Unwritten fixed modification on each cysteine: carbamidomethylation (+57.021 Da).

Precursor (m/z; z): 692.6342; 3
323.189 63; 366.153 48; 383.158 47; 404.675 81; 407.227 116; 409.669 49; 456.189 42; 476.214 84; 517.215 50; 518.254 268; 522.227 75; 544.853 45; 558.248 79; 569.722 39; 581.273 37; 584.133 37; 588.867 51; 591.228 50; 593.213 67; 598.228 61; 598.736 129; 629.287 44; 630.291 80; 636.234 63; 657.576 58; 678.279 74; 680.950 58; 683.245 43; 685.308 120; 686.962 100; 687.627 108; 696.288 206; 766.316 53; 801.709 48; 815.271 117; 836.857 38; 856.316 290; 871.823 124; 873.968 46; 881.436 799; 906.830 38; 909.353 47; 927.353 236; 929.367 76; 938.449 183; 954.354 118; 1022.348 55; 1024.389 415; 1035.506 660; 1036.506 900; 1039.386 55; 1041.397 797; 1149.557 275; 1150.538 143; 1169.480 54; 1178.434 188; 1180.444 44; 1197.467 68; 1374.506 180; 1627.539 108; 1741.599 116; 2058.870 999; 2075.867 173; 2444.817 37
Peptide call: IHENSDCANPGPVYDPYK
Posterior probability: 99%
Calculated monoisotopic mass: 2074.9055 Da
Precursor mass error: -11.9 ppm
Source protein: Superoxide dismutase copper/zinc binding domain-containing protein (PDIGIT_LOCUS5991, A0A9W4XIK0)
Residues: 117-134
Precursor neutral mass: 2074.881 Da
Order not shown by the fragments: I1-S5, P12-V13, Y14-D15, P16-K18
Identified fragments:
407.23 y3
476.21 b4-18
518.25 y9^2+
569.72 b10^2+
581.27 b5
598.23 b11^2+
629.29 internal-PGPVYD
678.28 b6-18
685.31 y5
686.96 prec-17^3+
696.29 b6
856.32 b7
881.44 y7
909.35 b8-18
927.35 b8
938.45 y8
1024.39 b9-17
1035.51 y9
1041.40 b9
1149.56 y10
1178.43 b11-17

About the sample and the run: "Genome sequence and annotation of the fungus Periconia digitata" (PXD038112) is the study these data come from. Organism(s): Periconia digitata. Conditions of this sample: strain: Y3 (CNCM I-4278); material: mycelium. The protein sample was treated with trypsin for digestion. The mass spectrometer used for acquisition was timsTOF Pro.